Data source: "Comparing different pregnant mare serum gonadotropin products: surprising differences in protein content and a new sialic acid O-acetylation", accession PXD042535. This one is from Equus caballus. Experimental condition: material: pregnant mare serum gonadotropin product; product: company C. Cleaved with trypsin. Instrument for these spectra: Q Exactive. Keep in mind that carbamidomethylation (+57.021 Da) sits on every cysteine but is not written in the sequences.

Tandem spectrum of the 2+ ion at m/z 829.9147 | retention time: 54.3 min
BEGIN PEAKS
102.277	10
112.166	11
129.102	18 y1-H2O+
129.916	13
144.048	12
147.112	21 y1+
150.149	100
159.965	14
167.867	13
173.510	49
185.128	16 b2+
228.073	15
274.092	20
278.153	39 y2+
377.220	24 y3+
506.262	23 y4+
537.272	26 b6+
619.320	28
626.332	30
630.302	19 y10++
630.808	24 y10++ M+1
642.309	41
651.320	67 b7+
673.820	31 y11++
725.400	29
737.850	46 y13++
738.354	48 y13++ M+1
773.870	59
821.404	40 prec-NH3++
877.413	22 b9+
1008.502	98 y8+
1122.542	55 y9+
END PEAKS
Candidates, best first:
- IAGASHNPEYLEVMK	0.99
Calculated mass: 1657.8134 Da; Mass error: +0.9 ppm; Cleavages seen: 10 of 14; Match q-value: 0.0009; Protein: Lipocalin/cytosolic fatty-acid binding domain-containing protein (LOC100050100, A0A9L0RPN5); Position in protein: 46-60; Protein's organism: Equus caballus